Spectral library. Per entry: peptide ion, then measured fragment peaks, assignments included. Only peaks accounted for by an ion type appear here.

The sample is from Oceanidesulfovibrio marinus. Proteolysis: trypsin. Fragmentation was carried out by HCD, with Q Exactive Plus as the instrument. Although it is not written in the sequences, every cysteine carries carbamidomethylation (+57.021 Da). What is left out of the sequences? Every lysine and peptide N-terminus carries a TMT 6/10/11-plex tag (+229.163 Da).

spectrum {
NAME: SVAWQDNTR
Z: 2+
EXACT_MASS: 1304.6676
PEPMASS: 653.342
158.092	12 "y1-NH3"
175.119	47 "y1"
230.170	83 "cleaved tag"
259.139	10 "y2-NH3"
317.201	33 "b1"
373.182	10 "y3-NH3"
388.274	11 "a2"
390.209	100 "y3"
416.270	30 "b2"
487.307	44 "b3"
644.333	15 "precursor-H2O++"
644.830	18 "precursor-NH3++"
673.387	23 "b4"
801.446	14 "b5"
819.374	13 "y6"
890.410	19 "y7"
916.472	46 "b6"
989.480	14 "y8"
}
P(correct): 99%